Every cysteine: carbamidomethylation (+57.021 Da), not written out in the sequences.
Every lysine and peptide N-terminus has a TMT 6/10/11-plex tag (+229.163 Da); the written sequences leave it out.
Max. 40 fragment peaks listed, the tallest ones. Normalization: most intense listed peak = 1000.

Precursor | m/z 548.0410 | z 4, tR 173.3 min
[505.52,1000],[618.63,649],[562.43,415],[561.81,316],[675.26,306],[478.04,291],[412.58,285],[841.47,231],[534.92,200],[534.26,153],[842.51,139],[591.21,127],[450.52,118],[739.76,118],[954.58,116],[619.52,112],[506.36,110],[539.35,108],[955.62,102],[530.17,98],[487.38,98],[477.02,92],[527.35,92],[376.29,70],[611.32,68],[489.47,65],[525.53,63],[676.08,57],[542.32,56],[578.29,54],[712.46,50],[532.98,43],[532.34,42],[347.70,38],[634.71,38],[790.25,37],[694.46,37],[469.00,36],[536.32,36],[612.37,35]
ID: FYATEIILGLEHM[Oxidation]HNR
Match probability: 99%
Modifications: oxidation on M13
Formula: C96[13C]4H154N25[15N]O27S
Theoretical neutral mass: 2188.1302 Da
Explained intensity: 63%
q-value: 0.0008
Source protein: G protein-coupled receptor kinase 3 (GRK3, P35626)
Location: 296-311
Taxon: Homo sapiens
Measured neutral mass: 2188.135 Da
Peak labels:
y11^3+	450.52
y7^2+	477.02
b6^2+	478.04
y8^2+	505.52
y13^3+	527.35
y9^2+	561.81
b8^2+	591.21
b3	611.32
b3 M+1	612.37
y10^2+	618.63
y11^2+	675.26
b4-H2O	694.46
b4	712.46
y12^2+	739.76
y13^2+	790.25
b5	841.47
b5 M+1	842.51
b6	954.58

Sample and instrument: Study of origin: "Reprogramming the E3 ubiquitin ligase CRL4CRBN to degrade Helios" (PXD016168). Sample from Homo sapiens. Sample conditions: run type: fraction series; strain: Jurkat; material: cells; health: T-cell acute lymphoblastic leukemia cell line; time: 4 hours; tmt channels: vehicle (DMSO) x3, ALV1 1 µM, ALV2 1 µM; fraction: 12. Protein cleavage by trypsin. Recorded with CID fragmentation (instrument: Orbitrap Fusion Lumos). Fragments were measured at unit resolution, so match them within 0.5 m/z.